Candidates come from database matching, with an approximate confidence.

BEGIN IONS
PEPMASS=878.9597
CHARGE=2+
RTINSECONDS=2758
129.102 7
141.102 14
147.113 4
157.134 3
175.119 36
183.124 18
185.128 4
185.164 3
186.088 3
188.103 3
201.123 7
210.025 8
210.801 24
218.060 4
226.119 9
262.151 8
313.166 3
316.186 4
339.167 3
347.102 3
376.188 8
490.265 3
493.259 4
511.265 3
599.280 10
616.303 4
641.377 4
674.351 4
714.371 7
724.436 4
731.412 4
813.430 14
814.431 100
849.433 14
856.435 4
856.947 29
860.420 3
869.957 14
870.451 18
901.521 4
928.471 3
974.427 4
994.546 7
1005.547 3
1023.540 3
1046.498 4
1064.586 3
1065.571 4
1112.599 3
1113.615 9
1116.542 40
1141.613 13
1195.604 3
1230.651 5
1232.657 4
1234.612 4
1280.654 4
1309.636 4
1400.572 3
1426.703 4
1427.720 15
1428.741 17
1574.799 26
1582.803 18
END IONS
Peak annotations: y1 (175.119); y5 (616.303); y10 (1116.542); y13 (1427.720); y13^2 (714.371); y14 (1574.799); b1 (183.124); b5 (641.377); b9 (994.546); b10 (1141.613); b14 (1582.803); y5-17 (599.280); b2-17 (313.166); b4-17 (511.265); a10 (1113.615); prec-18^2 (869.957); prec-17^2 (870.451)
Candidate sequences:
#1 [Delta:H(2)C(2)]-RFPTLPAANFPNTER: outside chance

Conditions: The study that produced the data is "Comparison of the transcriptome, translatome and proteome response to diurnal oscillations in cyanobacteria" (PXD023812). Species of origin: Synechocystis sp. PCC 6803 substr. GT-I. Sample conditions: strain: PCC 6803 substrain GT-I; material: cells; medium: BG-11; setting: turbidostat photobioreactor, artificial day-night light regime, 7% CO2. Proteins were cut into peptides with trypsin. Fragment spectra were generated by HCD and measured on Q Exactive HF.